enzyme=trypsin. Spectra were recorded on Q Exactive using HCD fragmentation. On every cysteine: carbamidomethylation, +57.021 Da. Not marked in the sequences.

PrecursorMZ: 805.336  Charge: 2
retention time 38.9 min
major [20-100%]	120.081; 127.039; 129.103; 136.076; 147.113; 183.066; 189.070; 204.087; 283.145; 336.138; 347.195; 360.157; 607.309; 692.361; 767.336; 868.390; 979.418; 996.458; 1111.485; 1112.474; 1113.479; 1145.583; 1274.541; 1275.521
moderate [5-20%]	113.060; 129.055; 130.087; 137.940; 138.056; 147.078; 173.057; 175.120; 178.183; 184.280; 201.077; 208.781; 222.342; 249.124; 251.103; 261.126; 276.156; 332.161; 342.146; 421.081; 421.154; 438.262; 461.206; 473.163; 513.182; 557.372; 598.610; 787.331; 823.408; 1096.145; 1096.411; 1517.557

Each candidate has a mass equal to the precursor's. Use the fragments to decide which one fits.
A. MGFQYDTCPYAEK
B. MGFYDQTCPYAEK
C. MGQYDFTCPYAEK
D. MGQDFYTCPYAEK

MGFYDQTCPYAEK, candidate B. Matched b and y ions stand at 9 for A, 11 for B, 7 for C and 7 for D.

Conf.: 99%
Fragment assignments:
147.113,y1+ +K
276.156,y2+ +E
347.195,y3+ +A
607.309,y5+ +PY
767.336,y6+ +C
868.390,y7+ +T
996.458,y8+ +Q
1111.485,y9+ +D
1274.541,y10+ +Y
189.070,b2+ +MG
336.138,b3+ +F
129.103,y1-H2O+
130.087,y1-NH3+
979.418,y8-NH3+
261.126,int(PY)
332.161,int(PYA)
421.154,int(CPY)
461.206,int(PYAE)
120.081,immonium F
136.076,immonium Y